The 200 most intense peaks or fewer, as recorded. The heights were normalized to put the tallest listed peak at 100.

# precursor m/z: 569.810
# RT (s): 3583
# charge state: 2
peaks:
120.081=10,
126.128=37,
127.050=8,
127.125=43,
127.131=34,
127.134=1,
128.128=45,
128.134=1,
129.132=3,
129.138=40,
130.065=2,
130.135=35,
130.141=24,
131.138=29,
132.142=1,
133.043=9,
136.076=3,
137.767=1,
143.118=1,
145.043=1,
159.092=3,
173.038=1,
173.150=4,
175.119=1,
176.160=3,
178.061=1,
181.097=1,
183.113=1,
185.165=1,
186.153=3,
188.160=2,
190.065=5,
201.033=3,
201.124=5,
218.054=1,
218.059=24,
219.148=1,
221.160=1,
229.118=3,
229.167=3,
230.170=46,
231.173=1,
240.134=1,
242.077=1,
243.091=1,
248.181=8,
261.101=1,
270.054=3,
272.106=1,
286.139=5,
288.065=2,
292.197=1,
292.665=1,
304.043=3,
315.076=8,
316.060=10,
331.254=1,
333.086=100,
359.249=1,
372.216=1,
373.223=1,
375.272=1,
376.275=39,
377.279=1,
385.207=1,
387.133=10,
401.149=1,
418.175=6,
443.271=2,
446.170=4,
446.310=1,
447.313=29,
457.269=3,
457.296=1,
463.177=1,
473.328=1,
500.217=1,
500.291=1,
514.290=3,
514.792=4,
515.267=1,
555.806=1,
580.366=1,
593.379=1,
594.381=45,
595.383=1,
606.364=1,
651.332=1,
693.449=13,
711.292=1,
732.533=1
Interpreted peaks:
376.275  y1 +K[TMT6plex]
447.313  y2 +A
594.381  y3 +F
693.449  y4 +V
218.059  b2 +C[Carbamidomethyl]G
333.086  b3 +D
446.170  b4 +L
359.249  y1-NH3
315.076  b3-H2O
133.043  a1
190.065  a2
418.175  a4
201.124  internal-DL-CO
229.118  internal-DL
286.139  internal-GDL
385.207  internal-GDLV
120.081  imm. F
230.170  cleaved tag
126.128  reporter ion
127.125  reporter ion
127.131  reporter ion
127.134  reporter ion
128.128  reporter ion
128.134  reporter ion
129.132  reporter ion
129.138  reporter ion
130.135  reporter ion
130.141  reporter ion
131.138  reporter ion
132.142  reporter ion isotope
231.173  cleaved tag isotope
377.279  y1 isotope
595.383  y3 isotope
Suggested sequence: C[Carbamidomethyl]GDLVFAK[TMT6plex] (prob. 0.99)
Mods: carbamidomethylation on C1 and a TMT 6/10/11-plex tag on K8 | Explained intensity: 84% | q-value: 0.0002 | From protein: Hepatoma-derived growth factor (Hdgf, P51859) | Residues: 12-19 | Neutral mass: 1137.605 Da

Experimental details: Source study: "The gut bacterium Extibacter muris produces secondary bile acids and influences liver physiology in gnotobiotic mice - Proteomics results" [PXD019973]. The sample under study is from Mus musculus. Conditions of this sample: material: liver. Proteolysis was carried out with trypsin. Data acquired on Q Exactive HF.